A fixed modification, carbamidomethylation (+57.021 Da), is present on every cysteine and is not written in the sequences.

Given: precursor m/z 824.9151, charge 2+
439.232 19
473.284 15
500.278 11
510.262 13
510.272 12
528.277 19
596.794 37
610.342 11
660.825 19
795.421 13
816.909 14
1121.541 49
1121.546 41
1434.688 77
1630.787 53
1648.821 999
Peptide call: TINGAAPNDANHGQLR (0.90)
Modifications: none
Precursor mass error: +4.8 ppm
Bonds covered: 7 of 15
Precursor neutral mass: 1647.816 Da
Annotation:
b5-H2O	439.232
y4	473.284
b6-H2O	510.262
b6	528.277
y11^2	596.794
y5	610.342
y13^2	660.825
y7	795.421
y10	1121.546
y14	1434.688
precursor	1648.821

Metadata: Protease for the digest: trypsin. Analysis was carried out on timsTOF HT.